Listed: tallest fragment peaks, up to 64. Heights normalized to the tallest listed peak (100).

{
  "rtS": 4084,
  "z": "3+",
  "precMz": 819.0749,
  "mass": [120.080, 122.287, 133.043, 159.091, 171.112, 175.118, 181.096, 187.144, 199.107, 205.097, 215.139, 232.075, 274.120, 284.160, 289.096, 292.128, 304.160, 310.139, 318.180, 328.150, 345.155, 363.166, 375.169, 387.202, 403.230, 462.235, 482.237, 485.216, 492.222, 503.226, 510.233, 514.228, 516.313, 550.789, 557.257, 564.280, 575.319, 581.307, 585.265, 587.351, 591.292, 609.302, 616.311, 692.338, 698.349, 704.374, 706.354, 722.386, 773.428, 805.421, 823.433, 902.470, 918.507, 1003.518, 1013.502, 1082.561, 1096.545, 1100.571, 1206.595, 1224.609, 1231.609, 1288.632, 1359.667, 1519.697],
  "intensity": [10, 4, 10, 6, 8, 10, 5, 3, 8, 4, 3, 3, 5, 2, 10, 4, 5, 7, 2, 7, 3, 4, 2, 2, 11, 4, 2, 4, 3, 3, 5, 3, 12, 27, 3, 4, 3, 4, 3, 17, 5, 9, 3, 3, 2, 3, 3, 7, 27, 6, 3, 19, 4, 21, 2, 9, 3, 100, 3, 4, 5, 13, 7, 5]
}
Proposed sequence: FGSFAVITLC(+57.02)AGMPTEWAIVER - strong, 95%
Monoisotopic mass: 2454.2076 Da | Intensity explained: 90% | Bonds covered: 19 of 21 | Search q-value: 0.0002 | Protein: Kunitz-type trypsin inhibitor KTI1 (KTI1, P25272) | Residues: 103-124 | Protein's organism: Glycine max | Neutral mass: 2454.203 Da
Assignments: 1100.571 (y9), 550.789 (y9^2), 773.428 (y6), 1003.518 (y8), 902.470 (y7), 587.351 (y5), 1288.632 (y11), 516.313 (y4), 403.230 (y3), 175.118 (y1), 133.043 (C(cam) immonium), 289.096 (int C(+57.02)AG), 120.080 (F immonium), 609.302 (b6), 171.112 (int AV), 199.107 (int PT), 722.386 (b7), 1359.667 (y12), 328.150 (int PTE), 310.139 (int PTE-H2O), 159.091 (W immonium), 805.421 (b8-H2O), 510.233 (b5), 1519.697 (y13), 1231.609 (y10), 591.292 (b6-H2O), 181.096 (int PT-H2O), 304.160 (y2), 274.120 (b3-H2O), 581.307 (a6), 918.507 (b9-H2O), 292.128 (b3), 363.166 (int GSFA), 205.097 (b2), 1224.609 (b12), 232.075 (int C(+57.02)A), 215.139 (int IT), 823.433 (b8), 585.265 (int PTEWA), 704.374 (b7-H2O), 616.311 (y10^2), 187.144 (int IT-CO), 492.222 (b5-H2O), 1206.595 (b12-H2O), 1096.545 (b10), 514.228 (int PTEW), 698.349 (int PTEWAI), 375.169 (int TLC(+57.02)), 318.180 (int FAV), 482.237 (a5)

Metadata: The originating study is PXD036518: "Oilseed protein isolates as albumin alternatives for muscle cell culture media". Experimental condition: organism: Glycine max; material: soybean protein isolate; extract: alkaline extraction, acid precipitation, soluble at pH 7.2, ultrafiltration 3 kDa. Peptides were produced with trypsin as the protease. Acquired on Orbitrap Exploris 480 with HCD.